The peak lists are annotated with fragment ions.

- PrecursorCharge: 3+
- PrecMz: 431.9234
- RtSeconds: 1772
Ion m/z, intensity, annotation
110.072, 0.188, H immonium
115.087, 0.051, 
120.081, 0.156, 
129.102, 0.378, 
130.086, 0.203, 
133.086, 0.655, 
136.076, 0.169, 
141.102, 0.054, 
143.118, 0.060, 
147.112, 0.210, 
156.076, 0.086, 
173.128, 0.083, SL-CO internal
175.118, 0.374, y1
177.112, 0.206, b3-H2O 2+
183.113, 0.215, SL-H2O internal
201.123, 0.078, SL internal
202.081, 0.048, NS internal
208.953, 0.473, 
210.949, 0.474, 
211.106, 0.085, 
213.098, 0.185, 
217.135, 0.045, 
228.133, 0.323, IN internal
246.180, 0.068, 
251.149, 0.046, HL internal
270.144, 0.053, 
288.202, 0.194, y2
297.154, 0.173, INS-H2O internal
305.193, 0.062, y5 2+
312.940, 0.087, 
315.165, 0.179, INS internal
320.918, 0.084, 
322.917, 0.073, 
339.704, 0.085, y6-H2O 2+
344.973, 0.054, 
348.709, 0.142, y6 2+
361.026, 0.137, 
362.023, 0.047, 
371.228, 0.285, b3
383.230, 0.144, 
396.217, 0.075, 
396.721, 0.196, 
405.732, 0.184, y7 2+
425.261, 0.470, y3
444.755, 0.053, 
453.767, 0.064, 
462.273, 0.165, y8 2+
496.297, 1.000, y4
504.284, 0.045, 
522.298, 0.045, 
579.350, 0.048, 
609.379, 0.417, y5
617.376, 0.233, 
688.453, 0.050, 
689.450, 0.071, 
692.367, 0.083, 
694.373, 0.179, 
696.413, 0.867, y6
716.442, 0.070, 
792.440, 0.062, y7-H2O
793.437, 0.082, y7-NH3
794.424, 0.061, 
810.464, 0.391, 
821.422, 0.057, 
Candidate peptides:
1) (+42.01)-LSKINSLAHLR	0.95
Calculated mass: 1292.7565 Da | Error: -6.3 ppm | Protein: Serine/threonine-protein kinase pim-1 (PIM1, P11309) | Protein positions: 3-13 | Taxon: Homo sapiens | Neutral mass: 1292.748 Da | Order not fixed by the main ion series: L1-K3

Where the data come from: The analysed material came from Homo sapiens. Fragmentation method: HCD.